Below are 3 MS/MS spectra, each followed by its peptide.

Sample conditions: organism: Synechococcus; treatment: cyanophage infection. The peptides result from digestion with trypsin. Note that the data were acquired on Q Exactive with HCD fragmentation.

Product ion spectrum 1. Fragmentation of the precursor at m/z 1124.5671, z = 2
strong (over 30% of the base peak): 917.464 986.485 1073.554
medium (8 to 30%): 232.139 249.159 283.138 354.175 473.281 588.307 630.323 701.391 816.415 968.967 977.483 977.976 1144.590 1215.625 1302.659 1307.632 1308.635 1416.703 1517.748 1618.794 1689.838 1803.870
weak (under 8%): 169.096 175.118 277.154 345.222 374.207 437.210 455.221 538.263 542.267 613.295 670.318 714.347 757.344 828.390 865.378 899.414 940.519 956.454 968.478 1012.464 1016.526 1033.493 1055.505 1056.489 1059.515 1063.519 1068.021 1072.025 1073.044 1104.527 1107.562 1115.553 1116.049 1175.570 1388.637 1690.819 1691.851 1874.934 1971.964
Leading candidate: LYPANATTNSAAGVTDLDQIGR (99%)
Marked peaks:
  175.118 y1
  232.139 y2
  345.222 y3
  473.281 y4
  588.307 y5
  701.391 y6
  816.415 y7
  917.464 y8
  1016.526 y9
  1073.554 y10
  1144.590 y11
  1215.625 y12
  1302.659 y13
  1416.703 y14
  1517.748 y15
  1618.794 y16
  1689.838 y17
  1803.870 y18
  1971.964 y20
  986.485 y20(2+)
  1068.021 y21(2+)
  277.154 b2
  374.207 b3
  630.323 b6
  1033.493 b10
  1104.527 b11
  1175.570 b12
  977.483 y20-H2O(2+)
  977.976 y20-NH3(2+)
  613.295 b6-NH3
  714.347 b7-NH3
  249.159 a2
  1115.553 precursor-H2O(2+)
  1116.049 precursor-NH3(2+)
  169.096 int PA
  283.138 int PAN
  354.175 int PANA
  455.221 int PANAT

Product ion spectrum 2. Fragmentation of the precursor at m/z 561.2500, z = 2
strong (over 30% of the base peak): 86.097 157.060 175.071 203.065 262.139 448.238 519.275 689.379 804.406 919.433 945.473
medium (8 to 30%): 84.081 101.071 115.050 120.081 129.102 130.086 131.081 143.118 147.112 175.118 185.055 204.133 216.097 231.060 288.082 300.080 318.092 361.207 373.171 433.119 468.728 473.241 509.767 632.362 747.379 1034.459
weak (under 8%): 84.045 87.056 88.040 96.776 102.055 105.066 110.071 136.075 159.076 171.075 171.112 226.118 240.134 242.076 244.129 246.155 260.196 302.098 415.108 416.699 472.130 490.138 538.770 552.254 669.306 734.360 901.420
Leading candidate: SDDDGLASVDK (99%)
Marked peaks:
  147.112 y1
  262.139 y2
  361.207 y3
  448.238 y4
  519.275 y5
  632.362 y6
  689.379 y7
  804.406 y8
  919.433 y9
  1034.459 y10
  203.065 b2
  318.092 b3
  433.119 b4
  490.138 b5
  129.102 y1-H2O
  130.086 y1-NH3
  244.129 y2-H2O
  901.420 y9-H2O
  185.055 b2-H2O
  300.080 b3-H2O
  415.108 b4-H2O
  472.130 b5-H2O
  175.071 a2
  131.081 int AS-CO
  143.118 int GL-CO
  159.076 int AS
  171.112 int GL
  231.060 int DD
  288.082 int DDG
  373.171 int ASVD
  84.081 Imm-K-NH3
  86.097 Imm-L/I
  88.040 Imm-D

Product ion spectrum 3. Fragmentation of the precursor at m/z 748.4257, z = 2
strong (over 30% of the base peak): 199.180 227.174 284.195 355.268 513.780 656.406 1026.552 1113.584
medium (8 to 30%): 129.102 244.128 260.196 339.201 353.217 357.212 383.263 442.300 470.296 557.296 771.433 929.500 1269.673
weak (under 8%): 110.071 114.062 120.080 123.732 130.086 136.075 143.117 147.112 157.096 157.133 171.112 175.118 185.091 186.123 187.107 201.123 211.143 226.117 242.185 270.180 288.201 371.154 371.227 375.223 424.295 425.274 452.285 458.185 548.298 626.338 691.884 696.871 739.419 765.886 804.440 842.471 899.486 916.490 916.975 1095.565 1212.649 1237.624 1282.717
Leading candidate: LLGVSPSADPASILR (99%)
Marked peaks:
  175.118 y1
  288.201 y2
  656.406 y6
  771.433 y7
  842.471 y8
  929.500 y9
  1026.552 y10
  513.780 y10(2+)
  1113.584 y11
  557.296 y11(2+)
  1212.649 y12
  1269.673 y13
  691.884 y14(2+)
  227.174 b2
  284.195 b3
  383.263 b4
  470.296 b5
  1095.565 b12
  626.338 y13-H2O(2+)
  452.285 b5-H2O
  199.180 a2
  355.268 a4
  442.300 a5
  739.419 precursor-H2O(2+)
  129.102 int GV-CO
  143.117 int LG-CO
  157.096 int GV
  171.112 int LG
  185.091 int SP
  187.107 int VS
  201.123 int SI
  226.117 int GVS-H2O
  244.128 int GVS
  270.180 int LGV
  357.212 int LGVS
  371.154 int PSAD